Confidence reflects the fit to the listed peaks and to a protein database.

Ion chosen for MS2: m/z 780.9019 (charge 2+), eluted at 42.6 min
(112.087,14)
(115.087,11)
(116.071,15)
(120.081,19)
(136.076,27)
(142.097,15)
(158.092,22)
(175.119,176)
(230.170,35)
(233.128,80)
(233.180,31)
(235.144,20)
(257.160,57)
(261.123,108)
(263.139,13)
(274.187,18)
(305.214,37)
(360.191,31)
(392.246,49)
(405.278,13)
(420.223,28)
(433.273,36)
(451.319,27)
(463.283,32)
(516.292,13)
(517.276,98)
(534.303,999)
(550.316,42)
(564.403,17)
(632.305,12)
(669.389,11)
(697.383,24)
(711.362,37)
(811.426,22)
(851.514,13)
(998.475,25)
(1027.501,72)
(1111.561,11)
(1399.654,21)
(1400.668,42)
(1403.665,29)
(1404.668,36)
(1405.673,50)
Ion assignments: y1 +R 175.119, y2 +V 274.187, y4 +PY 534.303, b1 +[+304.2071]-S 392.246, b2 +A 463.283, b3 +S 550.316, b4 +F 697.383, b5 +N 811.426, b7 +TD 1027.501, y1-NH3 158.092, y2-NH3 257.160, y3-NH3 420.223, y4-H2O 516.292, y4-NH3 517.276, y5-NH3 632.305, a4 669.389, internal PY-CO 233.128, internal YV-CO 235.144, internal PY 261.123, internal YV 263.139, internal PYV 360.191, immonium R-NH3 112.087, immonium F 120.081, immonium Y 136.076, intact tag 305.214
Leading candidate: [+304.2071]-SASFNTDPYVR (very high, 99%)
Modified residues: a TMTpro tag on the N-terminus | Theoretical neutral mass: 1559.7905 Da | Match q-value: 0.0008 | Protein: Protein argonaute-2 (AGO2, Q9UKV8) | Residues whose order the peaks leave open: T6-D7, P8-Y9

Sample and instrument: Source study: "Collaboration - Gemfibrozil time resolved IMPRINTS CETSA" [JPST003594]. Species sampled: Homo sapiens. Sample conditions: strain: PC3; fraction: 7. Peptides were produced with trypsin as the protease. Which instrument and fragmentation? Q Exactive and HCD.